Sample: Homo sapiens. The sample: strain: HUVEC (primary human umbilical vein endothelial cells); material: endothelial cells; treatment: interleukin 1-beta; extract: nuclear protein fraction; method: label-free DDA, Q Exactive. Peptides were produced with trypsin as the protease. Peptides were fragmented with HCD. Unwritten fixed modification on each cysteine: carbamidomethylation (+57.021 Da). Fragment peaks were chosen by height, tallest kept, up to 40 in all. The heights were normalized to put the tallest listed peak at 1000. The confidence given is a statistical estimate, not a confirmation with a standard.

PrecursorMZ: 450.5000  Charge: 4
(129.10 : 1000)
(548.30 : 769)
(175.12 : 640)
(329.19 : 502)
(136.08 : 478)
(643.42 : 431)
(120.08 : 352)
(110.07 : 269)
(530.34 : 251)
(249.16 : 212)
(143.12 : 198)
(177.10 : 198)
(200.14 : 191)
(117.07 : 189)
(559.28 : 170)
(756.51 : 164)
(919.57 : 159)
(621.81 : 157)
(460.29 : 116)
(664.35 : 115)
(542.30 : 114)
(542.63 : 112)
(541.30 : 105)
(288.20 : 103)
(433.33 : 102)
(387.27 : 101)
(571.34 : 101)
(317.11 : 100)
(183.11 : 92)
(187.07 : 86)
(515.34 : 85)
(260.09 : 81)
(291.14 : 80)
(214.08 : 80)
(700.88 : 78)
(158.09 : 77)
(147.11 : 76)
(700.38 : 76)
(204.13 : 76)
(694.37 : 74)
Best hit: GVSREEIEREVNILR (very likely)
Mods: none
Elemental formula: C75H131N25O26
Monoisotopic mass: 1797.9697 Da
Share of listed intensity explained: 35%
Bonds covered: 5 of 14
Taxon: Homo sapiens
Precursor neutral mass: 1797.971 Da
Residues whose order the peaks leave open: G1-V2, S3-R4, I7-I13
Explained peaks: a2 129.10, y1-NH3 158.09, y1 175.12, y2 288.20, b14+++ 542.30, y13+++ 548.30, y9++ 571.34, y11++ 700.38, y11++ isotope 700.88